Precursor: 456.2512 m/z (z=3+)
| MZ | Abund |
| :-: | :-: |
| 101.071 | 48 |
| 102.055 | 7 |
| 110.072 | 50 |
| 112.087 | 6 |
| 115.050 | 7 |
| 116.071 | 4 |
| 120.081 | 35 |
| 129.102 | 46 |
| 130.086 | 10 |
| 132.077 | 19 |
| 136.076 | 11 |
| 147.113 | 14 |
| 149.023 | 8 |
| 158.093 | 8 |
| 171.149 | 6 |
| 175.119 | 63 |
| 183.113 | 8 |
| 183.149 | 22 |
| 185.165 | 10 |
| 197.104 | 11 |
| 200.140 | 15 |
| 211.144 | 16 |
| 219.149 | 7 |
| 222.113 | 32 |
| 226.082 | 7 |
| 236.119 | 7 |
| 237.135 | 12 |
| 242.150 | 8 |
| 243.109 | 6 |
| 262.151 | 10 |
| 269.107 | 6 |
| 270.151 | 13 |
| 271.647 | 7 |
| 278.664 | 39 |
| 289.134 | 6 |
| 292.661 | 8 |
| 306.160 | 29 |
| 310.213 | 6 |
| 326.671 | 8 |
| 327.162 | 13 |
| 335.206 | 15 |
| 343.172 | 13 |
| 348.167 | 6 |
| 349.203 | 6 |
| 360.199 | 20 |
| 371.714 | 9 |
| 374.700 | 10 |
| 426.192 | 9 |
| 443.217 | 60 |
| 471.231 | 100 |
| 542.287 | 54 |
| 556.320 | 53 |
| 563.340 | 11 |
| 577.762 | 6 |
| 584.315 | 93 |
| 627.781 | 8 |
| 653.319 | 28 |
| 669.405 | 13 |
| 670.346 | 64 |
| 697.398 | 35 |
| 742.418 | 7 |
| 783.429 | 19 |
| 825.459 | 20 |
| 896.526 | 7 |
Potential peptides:
1) GREQILQVHMR, probability 0.99
Modifications: none
Formula: C57H99N21O16S
Theoretical neutral mass: 1365.7299 Da
Intensity explained: 68%
Bonds covered: 8 of 10
Protein: ATP-dependent zinc metalloprotease FtsH (hflB, B6END6)
Peak assignments: 175.119 is y1 | 306.160 is y2 | 443.217 is y3 | 222.113 is y3^2 | 542.287 is y4 | 271.647 is y4^2 | 670.346 is y5 | 783.429 is y6 | 343.172 is b3 | 471.231 is b4 | 236.119 is b4^2 | 584.315 is b5 | 292.661 is b5^2 | 697.398 is b6 | 349.203 is b6^2 | 825.459 is b7 | 158.093 is y1-NH3 | 289.134 is y2-NH3 | 426.192 is y3-NH3 | 653.319 is y5-NH3 | 327.162 is y5-NH3^2 | 197.104 is b2-NH3 | 556.320 is a5 | 669.405 is a6 | 237.135 is internal VH | 242.150 is internal QI | 269.107 is internal HM | 101.071 is imm. Q | 102.055 is imm. E | 110.072 is imm. H | 112.087 is imm. R-NH3

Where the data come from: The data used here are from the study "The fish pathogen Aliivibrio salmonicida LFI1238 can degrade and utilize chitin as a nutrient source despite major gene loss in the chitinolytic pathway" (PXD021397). The sample derives from Aliivibrio salmonicida LFI1238. Conditions of this sample: strain: LFI1238; medium: minimal medium with 1% beta-chitin as sole carbon source; time: mid-exponential phase. The proteins had been digested by trypsin. The fragmentation method was HCD, and the measurements were made on Q Exactive.